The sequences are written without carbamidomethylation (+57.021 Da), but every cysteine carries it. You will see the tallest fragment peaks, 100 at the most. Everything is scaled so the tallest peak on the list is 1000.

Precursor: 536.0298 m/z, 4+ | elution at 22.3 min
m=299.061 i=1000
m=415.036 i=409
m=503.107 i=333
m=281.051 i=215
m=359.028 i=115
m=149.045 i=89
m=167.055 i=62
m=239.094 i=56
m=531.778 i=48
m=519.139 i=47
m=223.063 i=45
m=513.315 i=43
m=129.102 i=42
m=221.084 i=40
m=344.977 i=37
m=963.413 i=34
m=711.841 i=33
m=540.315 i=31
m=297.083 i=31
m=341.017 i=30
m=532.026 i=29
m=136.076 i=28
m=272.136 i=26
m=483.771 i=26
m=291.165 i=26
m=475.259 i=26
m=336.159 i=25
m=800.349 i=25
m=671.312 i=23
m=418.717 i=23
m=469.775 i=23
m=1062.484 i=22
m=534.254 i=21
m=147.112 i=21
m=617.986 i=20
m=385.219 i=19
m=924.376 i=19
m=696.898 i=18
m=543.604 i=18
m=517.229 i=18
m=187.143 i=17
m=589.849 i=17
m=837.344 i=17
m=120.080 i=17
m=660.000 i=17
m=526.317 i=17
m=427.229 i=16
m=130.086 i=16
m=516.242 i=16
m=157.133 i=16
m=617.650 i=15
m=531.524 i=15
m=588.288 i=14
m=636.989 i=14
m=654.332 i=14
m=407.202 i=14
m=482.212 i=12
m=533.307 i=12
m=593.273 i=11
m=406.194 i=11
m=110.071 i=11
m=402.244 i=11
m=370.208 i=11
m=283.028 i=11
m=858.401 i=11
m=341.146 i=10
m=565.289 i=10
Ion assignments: y1 147.112 | y3 291.165 | y4 406.194 | y5 534.254 | y6 671.312 | y6^2 336.159 | y7 800.349 | y8 963.413 | y8^2 482.212 | y9 1062.484 | y10^2 588.288 | y14^3 543.604 | b2 272.136 | b3 385.219 | b4 513.315 | b6^2 370.208 | b7^2 427.229 | b8^2 483.771 | b9^2 540.315 | b10^2 589.849 | b15^3 617.650 | y1-18 129.102 | y1-17 130.086 | y5-18 516.242 | y5-17 517.229 | b7-17^2 418.717 | b8-17^2 475.259 | prec-18^4 531.524 | prec-17^4 531.778 | imm H 110.071 | imm Y 136.076 | prec-17^4 isotope 532.026 | b15^3 isotope 617.986
Possible sequences:
  RDIKPENLLVYEHQDGSK (very strong)
Modifications: none
Formula: C93H149N27O31
Monoisotopic mass: 2140.0913 Da
Error: -0.6 ppm
Share of listed intensity explained: 21%
Bond coverage: 14 of 17
Organism: Homo sapiens
Precursor neutral mass: 2140.090 Da
Order taken from the database: R1-D2, P5-E6, G16-S17

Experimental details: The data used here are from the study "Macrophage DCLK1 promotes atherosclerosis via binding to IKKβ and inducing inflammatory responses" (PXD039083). Species: Homo sapiens. Sample details: strain: HEK293T; material: cell lysate immunoprecipitate; genotype: Flag-DCLK1 overexpression; extract: co-immunoprecipitation. The peptides come from proteins digested with trypsin. Acquisition details: instrument Q Exactive Plus, fragmentation HCD.